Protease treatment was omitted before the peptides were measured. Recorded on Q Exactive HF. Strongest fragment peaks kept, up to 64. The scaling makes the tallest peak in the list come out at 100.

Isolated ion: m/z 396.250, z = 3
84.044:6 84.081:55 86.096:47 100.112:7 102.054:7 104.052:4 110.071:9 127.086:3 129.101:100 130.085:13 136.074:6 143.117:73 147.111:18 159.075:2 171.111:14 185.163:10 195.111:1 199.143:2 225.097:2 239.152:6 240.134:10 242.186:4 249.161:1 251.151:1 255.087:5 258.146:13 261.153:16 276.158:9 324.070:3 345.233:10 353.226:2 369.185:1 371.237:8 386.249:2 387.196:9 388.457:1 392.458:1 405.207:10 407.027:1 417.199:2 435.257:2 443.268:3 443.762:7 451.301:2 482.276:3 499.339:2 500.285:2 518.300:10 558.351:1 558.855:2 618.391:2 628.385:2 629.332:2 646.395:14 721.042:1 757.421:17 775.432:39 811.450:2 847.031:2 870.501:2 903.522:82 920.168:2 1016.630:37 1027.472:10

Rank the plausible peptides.
AVIKEKIEEK [0.99]

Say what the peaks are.
| m/z | ion |
|---|---|
| 903.522 | y7 |
| 143.117 | a2 |
| 84.081 | imm(K-NH3) |
| 86.096 | imm(L/I) |
| 775.432 | y6 |
| 1016.630 | y8 |
| 147.111 | y1 |
| 757.421 | y6-H2O |
| 171.111 | b2 |
| 646.395 | y5 |
| 258.146 | y2-H2O |
| 130.085 | y1-NH3 |
| 518.300 | y4 |
| 405.207 | y3 |
| 387.196 | y3-H2O |
| 276.158 | y2 |
| 371.237 | internal IKE |
| 443.762 | y7-NH3^2 |
| 102.054 | imm(E) |
| 84.044 | imm(E-H2O) |
| 443.268 | y7-H2O^2 |
| 353.226 | internal IKE-H2O |
| 499.339 | internal IKEK |
| 628.385 | y5-H2O |
| 386.249 | internal KEK |
| 500.285 | y4-H2O |
| 629.332 | y5-NH3 |
| 558.351 | y9^2 |

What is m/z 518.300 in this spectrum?
The m/z 518.300 peak is y4, meaning the last 4 residues (IEEK), charge 1+.